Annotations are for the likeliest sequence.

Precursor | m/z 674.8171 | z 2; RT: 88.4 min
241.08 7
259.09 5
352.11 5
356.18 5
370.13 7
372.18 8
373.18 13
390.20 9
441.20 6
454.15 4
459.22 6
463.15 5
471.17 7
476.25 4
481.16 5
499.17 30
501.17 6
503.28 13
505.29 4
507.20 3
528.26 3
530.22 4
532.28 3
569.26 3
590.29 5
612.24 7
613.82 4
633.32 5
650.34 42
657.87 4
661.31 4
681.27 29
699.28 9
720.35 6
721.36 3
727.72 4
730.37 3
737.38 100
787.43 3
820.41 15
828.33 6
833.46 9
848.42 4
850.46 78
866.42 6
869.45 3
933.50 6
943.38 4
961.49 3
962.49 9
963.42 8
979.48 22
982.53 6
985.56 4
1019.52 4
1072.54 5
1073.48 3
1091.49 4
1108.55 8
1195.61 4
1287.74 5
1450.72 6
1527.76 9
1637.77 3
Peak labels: [(390.20, "y3 +QDK"), (503.28, "y4 +L"), (650.34, "y5 +F"), (737.38, "y6 +S"), (850.46, "y7 +L"), (1108.55, "y9 +EE"), (241.08, "b2 +(-17.03)-QE"), (370.13, "b3 +E"), (499.17, "b4 +E"), (612.24, "b5 +L"), (699.28, "b6 +S"), (372.18, "y3-18"), (373.18, "y3-17"), (633.32, "y5-17"), (720.35, "y6-17"), (961.49, "y8-18"), (962.49, "y8-17"), (352.11, "b3-18"), (481.16, "b4-18"), (681.27, "b6-18"), (828.33, "b7-18"), (259.09, "internal EE"), (476.25, "internal SFLQ")]
Match: (-17.03)-QEEELSFLQDK
Probability correct: 99%
Chemical formula: C59H89N13O23
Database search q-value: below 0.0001

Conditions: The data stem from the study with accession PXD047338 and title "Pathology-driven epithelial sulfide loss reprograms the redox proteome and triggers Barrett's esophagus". The sample analysed here came from Homo sapiens. Experimental condition: material: esophageal biopsy. The proteins had been digested by trypsin. Instrument | timsTOF Pro 2.